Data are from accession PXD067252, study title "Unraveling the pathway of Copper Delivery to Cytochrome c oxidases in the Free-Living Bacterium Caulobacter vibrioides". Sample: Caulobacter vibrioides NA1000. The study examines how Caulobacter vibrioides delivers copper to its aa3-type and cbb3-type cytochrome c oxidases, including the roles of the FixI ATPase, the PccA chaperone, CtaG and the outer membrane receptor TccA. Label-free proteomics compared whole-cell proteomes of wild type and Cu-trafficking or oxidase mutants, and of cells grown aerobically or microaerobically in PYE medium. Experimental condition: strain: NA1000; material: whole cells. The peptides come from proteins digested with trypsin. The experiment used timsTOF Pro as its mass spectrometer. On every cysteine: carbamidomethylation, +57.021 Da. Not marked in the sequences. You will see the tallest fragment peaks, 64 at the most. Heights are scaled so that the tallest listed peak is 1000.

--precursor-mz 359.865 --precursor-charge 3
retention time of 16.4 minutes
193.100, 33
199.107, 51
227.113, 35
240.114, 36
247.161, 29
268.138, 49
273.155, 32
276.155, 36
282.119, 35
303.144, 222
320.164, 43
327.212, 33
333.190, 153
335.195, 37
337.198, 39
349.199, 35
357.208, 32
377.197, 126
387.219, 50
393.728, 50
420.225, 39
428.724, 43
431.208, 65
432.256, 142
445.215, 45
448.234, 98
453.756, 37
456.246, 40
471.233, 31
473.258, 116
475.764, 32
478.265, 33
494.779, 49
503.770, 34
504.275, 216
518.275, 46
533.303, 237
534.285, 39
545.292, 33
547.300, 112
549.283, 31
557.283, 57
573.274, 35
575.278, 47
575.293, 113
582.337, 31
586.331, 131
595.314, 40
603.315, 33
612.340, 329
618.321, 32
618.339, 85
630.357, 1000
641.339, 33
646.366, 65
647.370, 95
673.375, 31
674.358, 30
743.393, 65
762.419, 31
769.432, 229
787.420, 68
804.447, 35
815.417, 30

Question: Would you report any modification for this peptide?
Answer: No reportable modification.

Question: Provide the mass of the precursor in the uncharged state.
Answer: It is 1076.573 Da, since (m/z − 1.00728) × 3 gives that value.

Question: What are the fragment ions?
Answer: y3 at 333.190; y4 at 432.256; y5 at 533.303; y6 at 630.357; y7 2+ at 393.728; y9 2+ at 503.770; b4 at 448.234; b5 at 545.292; y6-H2O at 612.340; y7-NH3 at 769.432; y9-H2O 2+ at 494.779; b4-NH3 at 431.208; b8-NH3 at 815.417; internal PT at 199.107; internal PTVSA at 456.246; internal YRPT at 518.275

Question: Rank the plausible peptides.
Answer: AGYRPTVSAR 0.99